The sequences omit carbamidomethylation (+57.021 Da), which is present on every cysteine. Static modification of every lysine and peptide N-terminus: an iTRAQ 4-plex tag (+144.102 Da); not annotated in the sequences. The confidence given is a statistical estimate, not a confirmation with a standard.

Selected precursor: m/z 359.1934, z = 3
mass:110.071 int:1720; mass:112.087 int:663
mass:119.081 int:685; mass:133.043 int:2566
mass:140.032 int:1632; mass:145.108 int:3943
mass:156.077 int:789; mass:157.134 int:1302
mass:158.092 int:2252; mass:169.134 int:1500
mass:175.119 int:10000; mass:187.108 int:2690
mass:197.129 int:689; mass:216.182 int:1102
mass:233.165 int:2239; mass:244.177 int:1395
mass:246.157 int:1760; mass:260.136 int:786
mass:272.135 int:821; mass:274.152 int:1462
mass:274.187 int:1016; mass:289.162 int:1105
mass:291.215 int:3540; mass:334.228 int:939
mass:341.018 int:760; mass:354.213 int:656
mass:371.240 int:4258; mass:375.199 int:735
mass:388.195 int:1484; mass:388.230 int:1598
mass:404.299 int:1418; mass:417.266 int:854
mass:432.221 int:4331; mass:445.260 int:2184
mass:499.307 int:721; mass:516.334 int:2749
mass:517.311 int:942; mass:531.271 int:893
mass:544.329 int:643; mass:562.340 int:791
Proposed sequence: ETGICPVR (prob. 99%)
Modifications: only the fixed ones
Chemical formula: C42[13C]3H78N13[15N]O14S
Calculated monoisotopic mass: 1074.5614 Da
Matched intensity: 48%
Bond coverage: 7 of 7
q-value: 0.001
Organism: Mus musculus
Residues the ladder does not order: none
Peak identities:
* 175.119 = y1
* 432.221 = b3
* 371.240 = y3
* 145.108 = intact tag
* 133.043 = Imm-C(cam)
* 158.092 = y1-17
* 246.157 = a1
* 274.152 = b1
* 274.187 = y2
* 531.271 = y4
* 375.199 = b2
* 112.087 = Imm-R-17
* 354.213 = y3-17

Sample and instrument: organism=Mus musculus. Sample details: material: sperm; itraq mix: Cmtm4 knockout and wild type. The digestion used trypsin. Tandem mass spectra were obtained on Q Exactive.